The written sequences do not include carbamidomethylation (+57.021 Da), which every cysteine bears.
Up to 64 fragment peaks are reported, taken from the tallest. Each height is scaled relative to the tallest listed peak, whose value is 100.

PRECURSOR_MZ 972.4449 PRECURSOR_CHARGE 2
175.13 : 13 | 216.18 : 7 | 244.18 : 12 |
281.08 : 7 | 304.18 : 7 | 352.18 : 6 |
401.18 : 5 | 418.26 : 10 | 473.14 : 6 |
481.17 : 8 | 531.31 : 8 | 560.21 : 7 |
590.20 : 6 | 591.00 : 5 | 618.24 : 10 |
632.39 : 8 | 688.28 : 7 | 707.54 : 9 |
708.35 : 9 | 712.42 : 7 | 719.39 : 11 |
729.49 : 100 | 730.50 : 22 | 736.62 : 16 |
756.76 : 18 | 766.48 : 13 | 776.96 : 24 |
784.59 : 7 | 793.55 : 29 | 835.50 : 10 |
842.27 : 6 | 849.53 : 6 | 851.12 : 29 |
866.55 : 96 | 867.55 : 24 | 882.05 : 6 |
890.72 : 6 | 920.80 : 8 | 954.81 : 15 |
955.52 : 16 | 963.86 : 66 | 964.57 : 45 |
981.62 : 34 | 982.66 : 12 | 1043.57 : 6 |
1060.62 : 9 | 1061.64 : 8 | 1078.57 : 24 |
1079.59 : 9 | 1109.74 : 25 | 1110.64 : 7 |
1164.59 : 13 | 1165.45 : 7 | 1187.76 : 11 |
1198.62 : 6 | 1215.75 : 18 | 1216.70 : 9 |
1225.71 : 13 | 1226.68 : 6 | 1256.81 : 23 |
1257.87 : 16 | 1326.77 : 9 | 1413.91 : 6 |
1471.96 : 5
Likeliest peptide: NEDNSQFKDHPTLNER
Estimated probability: 99%
Modifications: none
Error: -0.9 ppm
Explained intensity: 70%
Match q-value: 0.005
Organism: Homo sapiens
Observed mass: 1942.875 Da
Peaks accounted for: 175.13 y1, 216.18 a2, 244.18 b2, 304.18 y2, 418.26 y3, 473.14 b4, 560.21 b5, 632.39 y5, 688.28 b6, 707.54 b12 2+, 712.42 y6-NH3, 729.49 y6, 730.50 y6 iso1, 736.62 y12 2+, 784.59 y13-H2O 2+, 793.55 y13 2+, 835.50 b7, 849.53 y7-NH3, 851.12 y14 2+, 866.55 y7, 867.55 y7 iso1, 963.86 p-H2O 2+, 981.62 y8, 982.66 y8 iso1, 1060.62 b9-H2O, 1078.57 b9, 1079.59 b9 iso1, 1109.74 y9, 1110.64 y9 iso1, 1198.62 b10-NH3, 1215.75 b10, 1216.70 b10 iso1, 1256.81 y10, 1257.87 y10 iso1, 1413.91 b12, 1471.96 y12

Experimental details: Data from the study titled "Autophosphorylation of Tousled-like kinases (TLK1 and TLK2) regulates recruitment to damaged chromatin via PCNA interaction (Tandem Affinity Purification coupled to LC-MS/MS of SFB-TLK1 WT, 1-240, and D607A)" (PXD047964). organism=Homo sapiens. Experimental condition: strain: HEK293T; material: cells; treatment: tandem affinity purification with SFB-TLK1 bait; extract: streptavidin and S-protein affinity purified complexes. enzyme=trypsin. The instrument in this experiment was Orbitrap Fusion Lumos. The fragment scans are low resolution (about ±0.5 m/z).